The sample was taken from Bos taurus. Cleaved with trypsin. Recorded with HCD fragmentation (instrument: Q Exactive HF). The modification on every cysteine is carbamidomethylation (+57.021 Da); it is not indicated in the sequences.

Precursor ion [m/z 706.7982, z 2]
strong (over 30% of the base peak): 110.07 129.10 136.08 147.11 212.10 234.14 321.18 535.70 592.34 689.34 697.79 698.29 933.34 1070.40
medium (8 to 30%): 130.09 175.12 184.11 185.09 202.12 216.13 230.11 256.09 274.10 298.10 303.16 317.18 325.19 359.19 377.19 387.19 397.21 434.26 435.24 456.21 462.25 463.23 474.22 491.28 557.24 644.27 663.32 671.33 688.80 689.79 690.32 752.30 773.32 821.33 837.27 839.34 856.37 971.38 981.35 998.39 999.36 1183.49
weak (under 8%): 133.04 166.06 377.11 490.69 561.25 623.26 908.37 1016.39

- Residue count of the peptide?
  A total of 11 residues.

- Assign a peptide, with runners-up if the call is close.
  - QTIHCESCYSK, secure, 99%

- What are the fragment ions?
  110.07 = H immonium, 129.10 = y1-H2O, 130.09 = y1-NH3, 133.04 = C(cam) immonium, 136.08 = Y immonium, 147.11 = y1, 202.12 = a2, 212.10 = b2-H2O, 216.13 = y2-H2O, 230.11 = b2, 234.14 = y2, 298.10 = internal-HC, 325.19 = b3-H2O, 377.11 = internal-CES, 397.21 = y3, 462.25 = b4-H2O, 463.23 = b4-NH3, 535.70 = y8^2, 557.24 = y4, 623.26 = b5-NH3, 644.27 = y5, 697.79 = precursor-H2O^2, 698.29 = precursor-NH3^2, 752.30 = b6-NH3, 773.32 = y6, 839.34 = b7-NH3, 856.37 = b7, 933.34 = y7, 998.39 = b8-H2O, 999.36 = b8-NH3, 1016.39 = b8, 1070.40 = y8, 1183.49 = y9

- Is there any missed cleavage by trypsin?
  The peptide contains none.

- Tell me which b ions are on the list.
  b2, b7 and b8.

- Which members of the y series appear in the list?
  y1, y2, y3, y4, y5, y6, y7, y8 and y9.

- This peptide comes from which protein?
  Sciellin (SCEL, A0A3Q1LGF4), residues 702 to 712.